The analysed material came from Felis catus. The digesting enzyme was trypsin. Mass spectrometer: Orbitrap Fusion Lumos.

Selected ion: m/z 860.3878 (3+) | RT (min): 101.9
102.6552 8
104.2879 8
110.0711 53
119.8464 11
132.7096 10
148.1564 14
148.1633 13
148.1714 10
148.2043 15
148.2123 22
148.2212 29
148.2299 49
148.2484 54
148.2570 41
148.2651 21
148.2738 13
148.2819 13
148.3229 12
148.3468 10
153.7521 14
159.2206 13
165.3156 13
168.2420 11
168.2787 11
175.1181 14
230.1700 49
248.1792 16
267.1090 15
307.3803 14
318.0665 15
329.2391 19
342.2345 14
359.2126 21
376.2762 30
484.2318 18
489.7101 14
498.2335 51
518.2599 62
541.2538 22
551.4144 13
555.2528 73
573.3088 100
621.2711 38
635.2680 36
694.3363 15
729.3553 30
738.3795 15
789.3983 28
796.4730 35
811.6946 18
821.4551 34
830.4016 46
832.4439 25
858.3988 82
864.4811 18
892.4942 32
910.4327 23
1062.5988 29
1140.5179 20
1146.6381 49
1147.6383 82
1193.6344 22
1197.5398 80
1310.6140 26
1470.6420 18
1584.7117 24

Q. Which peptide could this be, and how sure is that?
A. (tmt)-C(cam)QPNEHNC(cam)LGTEMC(cam)ILMSR
Confidence in the match: 99%

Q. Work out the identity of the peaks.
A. {"b5": 858.3988, "y10": 1197.5398, "b7^2": 555.2528, "b2": 518.2599, "immonium H": 110.0711, "b6^2": 498.2335, "intact tag": 230.1700, "a5": 830.4016, "b8^2": 635.2680, "b4": 729.3553, "y11": 1310.6140, "y13": 1584.7117, "y7": 910.4327, "y9": 1140.5179, "y12": 1470.6420, "b6-17^2": 489.7101, "y1": 175.1181}

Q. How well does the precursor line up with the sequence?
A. Calculated m/z 860.3880 implies an error of -0.2 ppm.

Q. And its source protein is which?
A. EGF-like domain-containing protein (LRP1, A0ABI7YCZ1), residues 72 to 90.